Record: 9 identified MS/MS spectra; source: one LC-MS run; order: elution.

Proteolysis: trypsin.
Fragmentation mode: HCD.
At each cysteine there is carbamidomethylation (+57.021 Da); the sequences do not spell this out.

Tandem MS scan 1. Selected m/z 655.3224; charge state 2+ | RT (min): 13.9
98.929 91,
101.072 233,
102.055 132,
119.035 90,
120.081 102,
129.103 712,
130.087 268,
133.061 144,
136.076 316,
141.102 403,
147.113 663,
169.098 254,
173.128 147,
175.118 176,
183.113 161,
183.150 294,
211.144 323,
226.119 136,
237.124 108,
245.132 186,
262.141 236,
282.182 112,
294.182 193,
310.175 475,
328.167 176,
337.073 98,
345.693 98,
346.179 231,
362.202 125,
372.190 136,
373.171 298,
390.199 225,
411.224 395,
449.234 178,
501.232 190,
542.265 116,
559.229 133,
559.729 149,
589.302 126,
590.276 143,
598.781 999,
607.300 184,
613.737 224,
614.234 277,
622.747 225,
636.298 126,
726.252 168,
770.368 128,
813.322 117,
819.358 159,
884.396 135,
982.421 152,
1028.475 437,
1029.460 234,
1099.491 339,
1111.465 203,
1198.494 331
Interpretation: LPAGSNYSASSQK (very strong, 99%)
Chemical formula: C55H88N16O21 | Monoisotopic mass: 1308.6310 Da | Order not shown by the fragments: G4-S5, S8-A9, S11-Q12
Peaks accounted for: 598.781: y12²⁺; 129.103: y1-H2O; 147.113: y1; 1028.475: y10; 1099.491: y11; 211.144: b2; 136.076: Imm-Y; 183.150: a2; 130.087: y1-NH3; 101.072: Imm-Q; 607.300: y6; 449.234: y4; 590.276: y6-NH3; 226.119: int(PAG); 884.396: y8; 770.368: y7; 589.302: y6-H2O; 362.202: y3; 282.182: b3
Probably mixed in: ISEYDDSQAQR, charge 2, m/z 656.30; its peaks: 175.118: y1; 819.358: y7; 982.421: y8; 1111.465: y9; 1198.494: y10

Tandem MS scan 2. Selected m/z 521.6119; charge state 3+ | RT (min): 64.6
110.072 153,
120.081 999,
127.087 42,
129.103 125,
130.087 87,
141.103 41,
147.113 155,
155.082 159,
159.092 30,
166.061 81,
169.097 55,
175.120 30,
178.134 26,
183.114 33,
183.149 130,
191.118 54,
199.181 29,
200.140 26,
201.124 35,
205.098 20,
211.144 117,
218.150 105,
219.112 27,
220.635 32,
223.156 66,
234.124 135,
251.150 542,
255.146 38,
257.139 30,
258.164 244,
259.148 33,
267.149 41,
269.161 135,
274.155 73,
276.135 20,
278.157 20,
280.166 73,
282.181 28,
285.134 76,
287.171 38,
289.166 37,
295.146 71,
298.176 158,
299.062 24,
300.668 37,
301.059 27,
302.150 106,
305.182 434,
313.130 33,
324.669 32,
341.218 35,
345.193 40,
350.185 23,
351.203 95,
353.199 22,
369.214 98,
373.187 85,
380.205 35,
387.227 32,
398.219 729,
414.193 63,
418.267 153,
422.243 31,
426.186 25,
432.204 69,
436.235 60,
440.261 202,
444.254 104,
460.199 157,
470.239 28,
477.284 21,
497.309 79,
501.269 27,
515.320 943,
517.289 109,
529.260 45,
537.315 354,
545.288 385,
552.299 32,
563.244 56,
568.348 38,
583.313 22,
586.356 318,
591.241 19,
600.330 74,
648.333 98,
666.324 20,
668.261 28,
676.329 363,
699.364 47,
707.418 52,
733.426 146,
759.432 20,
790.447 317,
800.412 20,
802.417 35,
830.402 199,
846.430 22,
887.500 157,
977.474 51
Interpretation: LHFFMPGFAPLSAK (very strong, 99%)
Chemical formula: C77H111N17O16S | Monoisotopic mass: 1561.8115 Da | Order not shown by the fragments: L1-H2
Peaks accounted for: 120.081: Imm-F; 515.320: y5; 398.219: b3; 251.150: b2; 305.182: y3; 545.288: b4; 676.329: b5; 586.356: y6; 790.447: y8; 258.164: y5²⁺; 830.402: b7; 155.082: int(PG); 298.176: int(PLS); 887.500: y9; 147.113: y1; 418.267: y4; 110.072: Imm-H; 733.426: y7; 183.149: int(PL-CO); 129.103: y1-H2O; 211.144: int(PL); 517.289: a4; 302.150: int(PGF); 218.150: y2; 444.254: y9²⁺; 648.333: y12-NH3²⁺; 369.214: int(APLS); 130.087: y1-NH3; 373.187: int(PGFA); 497.309: y5-H2O; 285.134: int(HF); 280.166: int(PLS-H2O); 295.146: int(FF); 432.204: int(HFF); 223.156: a2; 563.244: int(HFFM); 169.097: int(AP); 191.118: int(FA-CO); 977.474: b8; 127.087: int(PG-CO); 141.103: int(AP-CO); 267.149: int(FF-CO); 287.171: y3-H2O; 568.348: y6-H2O; 380.205: b3-H2O; 201.124: y2-NH3; 257.139: int(HF-CO); 282.181: int(APL); 470.239: int(PGFAP); 219.112: int(FA); 200.140: y2-H2O; 426.186: int(FFM); 583.313: y11²⁺; 205.098: int(GF); 276.135: int(GFA)

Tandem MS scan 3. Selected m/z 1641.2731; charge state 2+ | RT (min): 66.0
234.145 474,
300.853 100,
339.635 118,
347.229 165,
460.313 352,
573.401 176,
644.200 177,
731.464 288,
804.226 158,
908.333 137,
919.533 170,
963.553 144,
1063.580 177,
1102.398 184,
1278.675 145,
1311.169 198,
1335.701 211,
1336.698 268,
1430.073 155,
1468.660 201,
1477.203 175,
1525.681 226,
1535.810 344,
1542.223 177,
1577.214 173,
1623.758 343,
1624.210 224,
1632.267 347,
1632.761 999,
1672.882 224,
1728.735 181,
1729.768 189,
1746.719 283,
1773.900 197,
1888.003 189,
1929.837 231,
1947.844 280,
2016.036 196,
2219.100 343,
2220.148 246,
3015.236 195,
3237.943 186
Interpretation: EAEGCDCLQGFQLTHSLGGGTGSGMGTLLISK (strong, 90%)
Chemical formula: C136H221N39O49S3 | Monoisotopic mass: 3280.5162 Da | Order not shown by the fragments: E1-L13, S16-L17, G19-T21, G22-S23, G24-M25, G26-T27, S31-K32
Peaks accounted for: 1632.761: precursor-NH3²⁺; 234.145: y2; 460.313: y4; 1632.267: precursor-H2O²⁺; 1535.810: y17; 731.464: y7; 1746.719: b15; 1336.698: y15 13C; 1929.837: b17-NH3; 1672.882: y18; 1335.701: y15; 1773.900: y19; 1102.398: b10-H2O; 644.200: b6-H2O; 1063.580: y11; 573.401: y5; 919.533: y9; 347.229: y3; 804.226: b7-H2O; 1278.675: y14

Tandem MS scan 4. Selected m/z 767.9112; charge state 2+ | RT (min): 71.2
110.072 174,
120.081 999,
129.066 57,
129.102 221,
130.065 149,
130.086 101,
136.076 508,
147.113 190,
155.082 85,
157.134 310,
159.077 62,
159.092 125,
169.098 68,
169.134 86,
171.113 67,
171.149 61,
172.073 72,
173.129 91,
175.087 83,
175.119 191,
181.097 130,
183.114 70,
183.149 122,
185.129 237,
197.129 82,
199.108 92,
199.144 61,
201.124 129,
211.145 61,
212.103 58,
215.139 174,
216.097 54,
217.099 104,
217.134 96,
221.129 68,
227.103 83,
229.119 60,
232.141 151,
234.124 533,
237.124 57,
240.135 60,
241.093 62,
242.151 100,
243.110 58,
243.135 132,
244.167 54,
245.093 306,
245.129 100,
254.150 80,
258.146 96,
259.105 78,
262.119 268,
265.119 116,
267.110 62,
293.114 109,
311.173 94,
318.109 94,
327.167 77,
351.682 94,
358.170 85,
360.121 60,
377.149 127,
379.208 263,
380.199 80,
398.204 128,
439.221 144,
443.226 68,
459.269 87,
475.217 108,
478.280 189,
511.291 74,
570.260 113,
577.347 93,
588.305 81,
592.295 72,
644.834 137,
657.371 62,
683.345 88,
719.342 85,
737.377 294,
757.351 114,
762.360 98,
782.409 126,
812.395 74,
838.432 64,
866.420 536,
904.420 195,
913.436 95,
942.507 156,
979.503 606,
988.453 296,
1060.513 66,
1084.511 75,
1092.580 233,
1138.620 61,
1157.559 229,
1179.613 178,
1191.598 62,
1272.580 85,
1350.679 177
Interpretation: LAGNSLLECVVFGR (very strong, 99%)
Chemical formula: C67H111N19O20S | Monoisotopic mass: 1533.7973 Da | Order not shown by the fragments: L1-A2
Peaks accounted for: 120.081: Imm-F; 979.503: y8; 866.420: y7; 157.134: a2; 737.377: y6; 379.208: y3; 185.129: b2; 1092.580: y9; 175.119: y1; 478.280: y4; 1179.613: y10; 1350.679: y12; 232.141: y2; 242.151: b3; 577.347: y5; 259.105: int(GNS); 443.226: b5; 241.093: int(GNS-H2O); 243.110: int(AGN)
Probably mixed in: NFDPFTELMYEK, charge 2, m/z 767.35; its peaks: 147.113: y1; 262.119: b2; 377.149: b3; 439.221: y3; 570.260: y4; 683.345: y5; 913.436: y7; 1157.559: y9; 1272.580: y10

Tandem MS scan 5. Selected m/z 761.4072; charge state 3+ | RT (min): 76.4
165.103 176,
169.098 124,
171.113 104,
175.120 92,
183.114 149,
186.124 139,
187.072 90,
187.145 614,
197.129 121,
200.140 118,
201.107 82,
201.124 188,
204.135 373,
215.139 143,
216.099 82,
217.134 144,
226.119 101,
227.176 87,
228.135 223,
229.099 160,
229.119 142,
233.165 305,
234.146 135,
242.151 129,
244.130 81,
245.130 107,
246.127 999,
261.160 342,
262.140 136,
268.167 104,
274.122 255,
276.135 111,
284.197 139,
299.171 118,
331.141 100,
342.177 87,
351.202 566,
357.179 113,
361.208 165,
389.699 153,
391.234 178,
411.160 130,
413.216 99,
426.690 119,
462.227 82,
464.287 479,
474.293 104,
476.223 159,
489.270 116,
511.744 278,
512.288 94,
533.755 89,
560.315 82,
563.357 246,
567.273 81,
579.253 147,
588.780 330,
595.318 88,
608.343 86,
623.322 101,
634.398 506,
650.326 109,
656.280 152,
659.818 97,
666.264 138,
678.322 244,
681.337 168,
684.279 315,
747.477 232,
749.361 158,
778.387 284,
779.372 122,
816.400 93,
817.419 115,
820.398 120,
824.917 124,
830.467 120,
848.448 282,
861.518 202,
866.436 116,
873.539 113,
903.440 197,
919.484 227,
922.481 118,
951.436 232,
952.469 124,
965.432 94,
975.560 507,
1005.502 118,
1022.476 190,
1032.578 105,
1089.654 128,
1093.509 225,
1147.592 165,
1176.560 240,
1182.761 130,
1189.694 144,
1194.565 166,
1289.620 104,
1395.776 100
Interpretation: CLGESHPAVAATLNNLAVLFGK (very strong, 99%)
Chemical formula: C101H164N28O30S | Monoisotopic mass: 2281.1889 Da | Order not shown by the fragments: C1-L2, E4-H6, P7-A8, G21-K22
Peaks accounted for: 246.127: a2; 187.145: int(TL-CO); 351.202: y3; 975.560: y9; 634.398: y6; 464.287: y4; 204.135: y2; 261.160: int(LF); 588.780: b12-H2O²⁺; 684.279: b6; 233.165: int(LF-CO); 511.744: b10²⁺; 274.122: b2; 563.357: y5; 1176.560: b12-H2O; 747.477: y7; 951.436: b9; 1093.509: b11; 228.135: int(LN); 861.518: y8; 1022.476: b10; 1194.565: b12; 476.223: b9²⁺; 656.280: a6; 1189.694: y11; 215.139: int(TL); 186.124: y2-H2O; 284.197: int(LAV); 666.264: b6-H2O; 411.160: int(GESH); 242.151: int(AVA); 169.098: int(PA); 824.917: b16²⁺; 197.129: int(TL-H2O); 426.690: b8²⁺; 299.171: int(NLA); 200.140: int(LN-CO); 171.113: int(LG); 1289.620: b13-H2O; 268.167: int(PAV); 226.119: int(AAT-H2O); 331.141: b3; 413.216: int(NNLA); 816.400: b16-NH3²⁺; 187.072: int(GE); 342.177: int(LNN); 244.130: int(AAT)

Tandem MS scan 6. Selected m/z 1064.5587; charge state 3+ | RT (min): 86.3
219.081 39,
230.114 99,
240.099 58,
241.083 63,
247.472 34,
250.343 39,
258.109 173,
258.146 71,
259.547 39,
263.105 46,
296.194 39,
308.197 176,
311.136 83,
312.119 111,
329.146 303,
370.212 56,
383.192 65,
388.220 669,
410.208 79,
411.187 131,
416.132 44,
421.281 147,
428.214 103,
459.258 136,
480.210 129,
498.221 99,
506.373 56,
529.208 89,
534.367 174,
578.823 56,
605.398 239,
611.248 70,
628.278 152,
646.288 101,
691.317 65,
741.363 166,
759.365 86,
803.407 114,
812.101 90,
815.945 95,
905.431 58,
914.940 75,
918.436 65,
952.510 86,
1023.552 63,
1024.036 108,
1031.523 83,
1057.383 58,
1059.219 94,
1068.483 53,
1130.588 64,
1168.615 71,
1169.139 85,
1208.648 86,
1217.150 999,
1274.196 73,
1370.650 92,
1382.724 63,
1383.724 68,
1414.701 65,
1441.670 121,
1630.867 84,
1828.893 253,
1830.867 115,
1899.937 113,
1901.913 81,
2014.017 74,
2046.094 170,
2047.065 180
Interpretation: QEAVSMIPPLLLAPTSEHFVLDLCAAPGSK (very strong, 99%)
Chemical formula: C143H231N35O43S2 | Monoisotopic mass: 3190.6406 Da | Order not shown by the fragments: Q1-E2, S5-M6, P9-L12, P14-E17, H18-F19, L23-A25, P27-K30
Peaks accounted for: 1217.150: y23²⁺; 388.220: y4; 329.146: b3; 1828.893: y17; 308.197: int(IPP); 534.367: int(PPLLL); 258.109: b2; 741.363: b7-H2O; 628.278: b6-H2O; 421.281: int(IPPL); 459.258: y5; 411.187: b4-NH3; 803.407: y8; 1899.937: y18; 312.119: b3-NH3; 428.214: b4; 646.288: b6; 230.114: a2; 498.221: b5-NH3; 759.365: b7; 1208.648: y23-NH3²⁺; 311.136: b3-H2O; 1031.523: y10; 410.208: b4-H2O; 914.940: y17²⁺; 1168.615: y22²⁺; 258.146: int(AVS); 918.436: y9; 1414.701: y13; 1130.588: y11; 241.083: b2-NH3; 1382.724: y26²⁺; 240.099: b2-H2O; 370.212: y4-H2O; 219.081: int(SM)

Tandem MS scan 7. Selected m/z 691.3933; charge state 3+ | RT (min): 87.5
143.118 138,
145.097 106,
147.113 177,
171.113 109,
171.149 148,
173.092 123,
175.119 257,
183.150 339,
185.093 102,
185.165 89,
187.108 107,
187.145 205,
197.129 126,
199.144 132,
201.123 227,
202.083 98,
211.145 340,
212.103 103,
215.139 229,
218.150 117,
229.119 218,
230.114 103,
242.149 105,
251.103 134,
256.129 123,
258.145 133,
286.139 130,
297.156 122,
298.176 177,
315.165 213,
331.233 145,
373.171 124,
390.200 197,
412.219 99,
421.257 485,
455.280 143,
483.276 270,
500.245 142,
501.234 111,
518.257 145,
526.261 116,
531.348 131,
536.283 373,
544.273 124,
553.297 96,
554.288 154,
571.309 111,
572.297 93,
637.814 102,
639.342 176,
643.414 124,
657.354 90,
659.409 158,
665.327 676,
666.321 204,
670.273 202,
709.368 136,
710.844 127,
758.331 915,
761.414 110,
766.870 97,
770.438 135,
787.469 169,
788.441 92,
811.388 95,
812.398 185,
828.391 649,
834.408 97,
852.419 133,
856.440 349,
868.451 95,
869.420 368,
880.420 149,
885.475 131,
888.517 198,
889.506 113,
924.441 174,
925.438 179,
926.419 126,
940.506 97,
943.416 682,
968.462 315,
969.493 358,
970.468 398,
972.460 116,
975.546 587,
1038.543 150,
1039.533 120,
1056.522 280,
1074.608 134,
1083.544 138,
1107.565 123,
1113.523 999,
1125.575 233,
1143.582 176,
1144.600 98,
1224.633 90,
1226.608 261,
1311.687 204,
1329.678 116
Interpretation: NSIQTILDLVSTQQSILAK (very strong, 99%)
Chemical formula: C90H158N24O31 | Monoisotopic mass: 2071.1525 Da | Order not shown by the fragments: N1-S2, Q4-T5, S15-I16
Peaks accounted for: 975.546: y9; 201.123: y2-NH3; 315.165: b3; 888.517: y8; 147.113: y1; 639.342: b6-H2O; 787.469: y7; 659.409: y6; 331.233: y3; 770.438: b7; 1074.608: y10; 531.348: y5; 885.475: b8; 544.273: b5; 297.156: b3-H2O; 218.150: y2; 526.261: b5-H2O; 202.083: b2; 868.451: b8-NH3; 657.354: b6

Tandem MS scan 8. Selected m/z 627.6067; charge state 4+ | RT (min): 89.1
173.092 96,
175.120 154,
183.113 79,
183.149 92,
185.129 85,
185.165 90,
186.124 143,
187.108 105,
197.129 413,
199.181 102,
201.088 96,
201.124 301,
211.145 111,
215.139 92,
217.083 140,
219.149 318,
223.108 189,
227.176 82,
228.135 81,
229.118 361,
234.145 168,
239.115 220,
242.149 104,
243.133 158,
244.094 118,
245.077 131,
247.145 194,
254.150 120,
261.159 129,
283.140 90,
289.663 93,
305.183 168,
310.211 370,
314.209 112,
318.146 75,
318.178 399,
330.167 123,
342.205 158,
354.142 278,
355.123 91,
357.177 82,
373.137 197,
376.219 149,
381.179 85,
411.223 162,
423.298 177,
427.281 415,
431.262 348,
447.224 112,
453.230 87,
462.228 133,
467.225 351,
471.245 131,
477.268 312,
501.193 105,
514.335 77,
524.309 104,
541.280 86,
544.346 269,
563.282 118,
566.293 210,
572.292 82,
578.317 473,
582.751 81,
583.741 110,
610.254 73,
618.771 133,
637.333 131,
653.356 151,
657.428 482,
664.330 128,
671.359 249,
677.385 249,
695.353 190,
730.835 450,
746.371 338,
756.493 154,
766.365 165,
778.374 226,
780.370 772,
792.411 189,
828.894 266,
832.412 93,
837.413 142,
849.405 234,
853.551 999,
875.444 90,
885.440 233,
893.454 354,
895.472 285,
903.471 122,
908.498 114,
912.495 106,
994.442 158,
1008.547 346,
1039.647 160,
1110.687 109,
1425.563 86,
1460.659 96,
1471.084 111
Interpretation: VELESLLQDEQIASVPVLILGNK (very strong, 99%)
Chemical formula: C112H191N27O37 | Monoisotopic mass: 2506.3894 Da | Order not shown by the fragments: V1-E2, S5-L6, L7-Q8, D9-I12, S14-V15, N22-K23
Peaks accounted for: 853.551: y8; 657.428: y6; 427.281: y8²⁺; 318.178: y3; 310.211: int(PVL); 229.118: b2; 431.262: y4; 201.124: a2; 895.472: b8-NH3; 544.346: y5; 671.359: b6; 373.137: int(QDE); 423.298: int(PVLI); 1039.647: y10; 342.205: b3; 756.493: y7; 653.356: b6-H2O; 471.245: b4; 261.159: y2; 330.167: int(LES); 314.209: a3; 1110.687: y11; 912.495: b8; 501.193: int(QDEQ); 355.123: int(QDE-H2O); 453.230: b4-H2O; 357.177: int(LQD)

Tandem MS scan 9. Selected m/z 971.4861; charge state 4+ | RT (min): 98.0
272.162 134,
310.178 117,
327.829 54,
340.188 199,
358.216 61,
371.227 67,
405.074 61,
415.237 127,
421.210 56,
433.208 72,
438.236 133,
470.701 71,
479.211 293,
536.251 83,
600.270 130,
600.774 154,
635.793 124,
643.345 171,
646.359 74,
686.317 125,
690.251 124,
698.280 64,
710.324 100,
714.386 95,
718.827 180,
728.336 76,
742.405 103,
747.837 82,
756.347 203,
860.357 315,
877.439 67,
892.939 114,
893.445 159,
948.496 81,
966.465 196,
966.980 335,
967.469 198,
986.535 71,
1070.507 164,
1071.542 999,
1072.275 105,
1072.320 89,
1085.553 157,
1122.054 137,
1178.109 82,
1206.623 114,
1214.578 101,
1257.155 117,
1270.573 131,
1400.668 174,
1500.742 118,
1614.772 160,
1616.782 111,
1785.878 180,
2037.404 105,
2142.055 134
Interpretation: VATCANQDPLEATTGLVPLFGIDVWEHAYYLQYK (strong, 90%)
Chemical formula: C179H264N42O53S | Monoisotopic mass: 3881.8975 Da | Order not shown by the fragments: V1-T3, C4-D8, P9-L10, E11-A12, T13-V17, P18-L19, G21-I22, D23-V24, Y30-L31, Y33-K34
Peaks accounted for: 1071.542: y17²⁺; 966.980: precursor-H2O⁴⁺; 860.357: b8; 340.188: int(PLE); 966.465: y15²⁺; 1400.668: y10; 643.345: int(PLFGID); 1070.507: b10; 1614.772: y12; 893.445: y14²⁺ 13C; 1085.553: y8; 2142.055: y17; 272.162: b3; 438.236: y3; 1270.573: b12; 415.237: int(PLFG); 310.178: y2; 892.939: y14²⁺; 1214.578: y9; 714.386: y5; 948.496: y7; 433.208: int(FGID); 371.227: int(TGLV); 877.439: y6; 358.216: int(PLF); 421.210: y3-NH3